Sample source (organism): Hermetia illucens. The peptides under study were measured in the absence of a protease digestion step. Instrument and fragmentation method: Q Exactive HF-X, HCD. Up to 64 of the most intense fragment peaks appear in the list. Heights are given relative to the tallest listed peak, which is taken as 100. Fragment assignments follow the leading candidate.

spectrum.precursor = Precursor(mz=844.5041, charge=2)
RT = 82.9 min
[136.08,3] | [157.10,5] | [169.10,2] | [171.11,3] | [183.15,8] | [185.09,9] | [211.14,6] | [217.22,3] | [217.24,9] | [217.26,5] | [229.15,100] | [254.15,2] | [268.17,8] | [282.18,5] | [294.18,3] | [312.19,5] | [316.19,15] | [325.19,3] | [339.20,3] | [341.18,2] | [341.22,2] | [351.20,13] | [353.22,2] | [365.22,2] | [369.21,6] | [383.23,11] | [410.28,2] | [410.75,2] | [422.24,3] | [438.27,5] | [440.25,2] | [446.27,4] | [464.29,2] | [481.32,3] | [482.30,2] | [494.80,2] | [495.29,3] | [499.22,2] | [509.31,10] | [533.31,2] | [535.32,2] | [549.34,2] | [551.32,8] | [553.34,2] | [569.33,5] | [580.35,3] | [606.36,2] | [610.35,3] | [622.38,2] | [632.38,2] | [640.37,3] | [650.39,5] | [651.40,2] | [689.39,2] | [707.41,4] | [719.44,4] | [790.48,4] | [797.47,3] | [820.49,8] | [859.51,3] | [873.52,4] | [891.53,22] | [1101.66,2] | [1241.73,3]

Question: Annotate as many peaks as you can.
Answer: 229.15 (y2) | 316.19 (y3) | 797.47 (y8) | 312.19 (b3) | 383.23 (b4) | 551.32 (b6) | 650.39 (b7) | 707.41 (b8) | 820.49 (b9) | 891.53 (b10) | 1101.66 (b12) | 211.14 (y2-H2O) | 569.33 (y6-H2O) | 294.18 (b3-H2O) | 365.22 (b4-H2O) | 533.31 (b6-H2O) | 632.38 (b7-H2O) | 689.39 (b8-H2O) | 873.52 (b10-H2O) | 1241.73 (b14-H2O) | 171.11 (a2) | 157.10 (int VG) | 169.10 (int AP) | 185.09 (int SP) | 268.17 (int PAV) | 282.18 (int PIA) | 325.19 (int PAVG) | 339.20 (int APAV) | 353.22 (int IAPA) | 369.21 (int PLGT) | 438.27 (int PAVGI) | 509.31 (int PAVGIA) | 549.34 (int PIAPAV)

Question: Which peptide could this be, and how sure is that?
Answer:
1. TPIAPAVGIAPLGTLSPL 99%

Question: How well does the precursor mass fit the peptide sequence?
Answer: The calculated m/z comes out at 844.5033, for an error of +1.0 ppm.

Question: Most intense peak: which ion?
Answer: Peak at m/z 229.15, assigned y2: the last 2 residues (PL), charge 1+.